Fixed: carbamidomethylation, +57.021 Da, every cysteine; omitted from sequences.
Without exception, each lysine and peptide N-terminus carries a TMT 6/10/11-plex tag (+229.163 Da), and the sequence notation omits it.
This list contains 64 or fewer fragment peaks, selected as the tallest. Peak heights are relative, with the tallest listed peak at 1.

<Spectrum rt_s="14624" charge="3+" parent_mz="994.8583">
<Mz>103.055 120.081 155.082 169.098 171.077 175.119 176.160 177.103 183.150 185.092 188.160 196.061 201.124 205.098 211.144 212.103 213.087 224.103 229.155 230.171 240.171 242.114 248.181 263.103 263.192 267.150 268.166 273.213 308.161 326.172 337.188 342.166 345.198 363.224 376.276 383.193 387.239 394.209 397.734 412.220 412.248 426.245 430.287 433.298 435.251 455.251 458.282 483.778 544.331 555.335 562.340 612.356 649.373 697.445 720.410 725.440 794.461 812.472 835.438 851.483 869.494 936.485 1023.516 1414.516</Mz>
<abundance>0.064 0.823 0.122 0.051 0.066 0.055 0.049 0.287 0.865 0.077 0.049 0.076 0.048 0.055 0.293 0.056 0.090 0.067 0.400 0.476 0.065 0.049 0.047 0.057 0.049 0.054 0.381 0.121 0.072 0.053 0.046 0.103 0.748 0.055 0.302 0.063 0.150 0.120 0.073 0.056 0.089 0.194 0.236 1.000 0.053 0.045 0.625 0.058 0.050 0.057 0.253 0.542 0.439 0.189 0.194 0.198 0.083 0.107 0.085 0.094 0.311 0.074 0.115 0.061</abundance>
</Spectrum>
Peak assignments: 376.276 y1; 433.298 y2; 562.340 y3; 649.373 y4; 720.410 y5; 835.438 y6; 936.485 y7; 1023.516 y8; 345.198 b1; 458.282 b2; 555.335 b3; 612.356 b4; 725.440 b5; 812.472 b6; 869.494 b7; 544.331 y3-H2O; 794.461 b6-H2O; 851.483 b7-H2O; 430.287 a2; 697.445 a5; 155.082 PG internal; 177.103 GF-CO internal; 183.150 LP-CO internal; 185.092 DP-CO internal; 201.124 IS internal; 205.098 GF internal; 211.144 LP internal; 213.087 DP internal; 224.103 SGP-H2O internal; 242.114 SGP internal; 263.103 FD internal; 268.166 LPG internal; 326.172 DPL internal; 383.193 DPLG internal; 412.220 PGISG internal; 120.081 imm(F); 230.171 whole tag
Matches:
  DLPGISGPLGFFDPLGFSTDASEGK, very high
Formula: C131[13C]8H210N28[15N]2O42; Precursor mass error: +3.4 ppm; Cleavages seen: 15 of 24; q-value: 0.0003; Source protein: Light harvesting protein (EHUX00137_LOCUS16671, A0A7S3S9H0); Protein's organism: Emiliania huxleyi

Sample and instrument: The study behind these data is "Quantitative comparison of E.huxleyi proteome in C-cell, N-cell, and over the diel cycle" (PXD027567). Species: Emiliania huxleyi. enzyme=trypsin. Spectra from Q Exactive HF, fragmentation method HCD.